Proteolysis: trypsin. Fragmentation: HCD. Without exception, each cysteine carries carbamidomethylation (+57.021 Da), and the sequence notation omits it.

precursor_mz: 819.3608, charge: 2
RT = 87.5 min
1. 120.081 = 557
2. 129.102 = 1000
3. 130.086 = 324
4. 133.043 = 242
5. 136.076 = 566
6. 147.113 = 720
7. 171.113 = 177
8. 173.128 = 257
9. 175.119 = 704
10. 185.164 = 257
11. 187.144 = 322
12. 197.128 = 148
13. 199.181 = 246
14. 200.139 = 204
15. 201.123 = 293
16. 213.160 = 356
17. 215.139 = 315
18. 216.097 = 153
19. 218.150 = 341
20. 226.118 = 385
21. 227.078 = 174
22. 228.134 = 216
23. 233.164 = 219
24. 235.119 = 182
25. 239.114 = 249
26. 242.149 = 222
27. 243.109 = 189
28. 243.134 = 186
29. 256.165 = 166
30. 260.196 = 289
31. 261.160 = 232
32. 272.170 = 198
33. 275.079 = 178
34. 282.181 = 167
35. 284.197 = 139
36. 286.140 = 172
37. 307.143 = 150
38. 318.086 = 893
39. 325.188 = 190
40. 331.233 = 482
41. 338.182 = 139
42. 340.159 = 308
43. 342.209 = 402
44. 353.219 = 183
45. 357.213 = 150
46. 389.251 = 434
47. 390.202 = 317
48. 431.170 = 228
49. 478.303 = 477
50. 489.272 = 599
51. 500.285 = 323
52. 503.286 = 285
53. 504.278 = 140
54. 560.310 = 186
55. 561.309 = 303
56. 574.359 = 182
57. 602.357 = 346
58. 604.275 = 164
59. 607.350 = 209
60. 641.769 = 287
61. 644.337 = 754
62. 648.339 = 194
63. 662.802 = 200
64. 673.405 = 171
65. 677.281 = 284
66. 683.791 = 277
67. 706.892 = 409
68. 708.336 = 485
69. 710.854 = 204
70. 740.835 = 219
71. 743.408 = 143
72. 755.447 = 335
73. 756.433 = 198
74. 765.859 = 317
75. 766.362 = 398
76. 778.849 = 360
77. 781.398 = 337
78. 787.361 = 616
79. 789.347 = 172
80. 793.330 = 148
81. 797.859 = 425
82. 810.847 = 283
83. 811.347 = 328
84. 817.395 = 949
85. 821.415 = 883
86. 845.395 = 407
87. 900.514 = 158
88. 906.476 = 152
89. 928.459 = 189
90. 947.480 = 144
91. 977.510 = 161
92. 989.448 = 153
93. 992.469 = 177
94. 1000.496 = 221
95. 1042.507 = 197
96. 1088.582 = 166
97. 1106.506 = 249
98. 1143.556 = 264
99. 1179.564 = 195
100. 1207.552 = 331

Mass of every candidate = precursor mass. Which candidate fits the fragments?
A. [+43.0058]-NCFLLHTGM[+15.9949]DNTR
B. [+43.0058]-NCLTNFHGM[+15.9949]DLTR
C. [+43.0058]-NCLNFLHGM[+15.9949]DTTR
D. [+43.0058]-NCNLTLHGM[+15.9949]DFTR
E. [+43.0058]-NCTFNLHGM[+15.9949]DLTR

The answer is B, [+43.0058]-NCLTNFHGM[+15.9949]DLTR. Ion types: b and y; matched: 4 for A, 13 for B, 6 for C, 4 for D and 8 for E.

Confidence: 0.85
Assigned peaks:
- 120.081: imm(F)
- 133.043: imm(C(cam))
- 175.119: y(1)
- 318.086: b(2)
- 389.251: y(3)
- 431.170: b(3)
- 504.278: y(4)
- 604.275: y(10)^2
- 644.337: y(6)-CH4SO
- 708.336: y(6)
- 740.835: y(12)^2
- 781.398: y(7)-CH4SO
- 787.361: precursor-CH4SO^2
- 793.330: b(6)
- 810.847: precursor-NH3^2
- 811.347: precursor-NH3^2 iso1
- 845.395: y(7)
- 928.459: y(8)-CH4SO
- 992.469: y(8)
- 1042.507: y(9)-CH4SO
- 1106.506: y(9)
- 1143.556: y(10)-CH4SO
- 1207.552: y(10)